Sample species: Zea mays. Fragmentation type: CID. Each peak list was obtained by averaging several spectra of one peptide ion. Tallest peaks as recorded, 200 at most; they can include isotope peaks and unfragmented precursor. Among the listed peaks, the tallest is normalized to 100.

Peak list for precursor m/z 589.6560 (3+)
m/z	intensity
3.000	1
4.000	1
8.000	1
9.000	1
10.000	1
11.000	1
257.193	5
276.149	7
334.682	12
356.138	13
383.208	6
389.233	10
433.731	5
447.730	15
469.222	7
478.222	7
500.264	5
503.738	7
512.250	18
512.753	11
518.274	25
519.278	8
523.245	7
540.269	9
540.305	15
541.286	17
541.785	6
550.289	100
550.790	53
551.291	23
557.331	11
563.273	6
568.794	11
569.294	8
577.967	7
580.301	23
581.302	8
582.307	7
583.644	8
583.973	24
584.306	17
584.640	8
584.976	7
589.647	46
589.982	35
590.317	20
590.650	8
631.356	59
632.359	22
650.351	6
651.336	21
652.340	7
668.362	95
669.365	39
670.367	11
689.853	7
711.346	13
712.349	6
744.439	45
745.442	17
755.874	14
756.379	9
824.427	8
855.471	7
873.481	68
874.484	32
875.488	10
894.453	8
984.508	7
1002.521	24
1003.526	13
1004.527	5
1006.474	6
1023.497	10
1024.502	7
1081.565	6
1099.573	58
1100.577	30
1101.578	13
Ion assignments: 276.149 -> y2; 389.233 -> y3; 518.274 -> y4; 631.356 -> y5; 744.439 -> y6; 873.481 -> y7; 1002.521 -> y8; 1099.573 -> y9; 550.289 -> y9²⁺; 755.874 -> y13²⁺; 257.193 -> b2; 540.305 -> b5; 668.362 -> b6; 334.682 -> b6²⁺; 383.208 -> b7²⁺; 894.453 -> b8; 447.730 -> b8²⁺; 1023.497 -> b9; 512.250 -> b9²⁺; 568.794 -> b10²⁺; 689.853 -> b12²⁺; 500.264 -> y4-H2O; 855.471 -> y7-H2O; 984.508 -> y8-H2O; 1081.565 -> y9-H2O; 541.286 -> y9-H2O²⁺; 650.351 -> b6-H2O; 651.336 -> b6-NH3; 1006.474 -> b9-NH3; 503.738 -> b9-NH3²⁺; 583.644 -> precursor-H2O³⁺; 583.973 -> precursor-NH3³⁺; 589.647 -> precursor³⁺; 356.138 -> PEE internal; 469.222 -> PEEI internal; 582.307 -> PEEII internal; 711.346 -> PEEIIE internal; 512.753 -> b9²⁺ M+1; 519.278 -> y4 M+1; 541.785 -> y9-H2O²⁺ M+1; 550.790 -> y9²⁺ M+1; 551.291 -> y9²⁺ M+2; 569.294 -> b10²⁺ M+1; 584.306 -> precursor-NH3³⁺ M+1; 584.640 -> precursor-NH3³⁺ M+2; 584.976 -> precursor-NH3³⁺ M+3; 589.982 -> precursor³⁺ M+1; 590.317 -> precursor³⁺ M+2; 590.650 -> precursor³⁺ M+3; 632.359 -> y5 M+1; 652.340 -> b6-NH3 M+1; 669.365 -> b6 M+1; 670.367 -> b6 M+2; 712.349 -> PEEIIE internal M+1; 745.442 -> y6 M+1; 756.379 -> y13²⁺ M+1; 874.484 -> y7 M+1; 875.488 -> y7 M+2; 1003.526 -> y8 M+1; 1004.527 -> y8 M+2; 1024.502 -> b9 M+1; 1100.577 -> y9 M+1; 1101.578 -> y9 M+2
First choice: KKPDAQPEEIIEIEK [99%]
Calculated mass: 1765.9462 Da; Cleavages seen: 10 of 14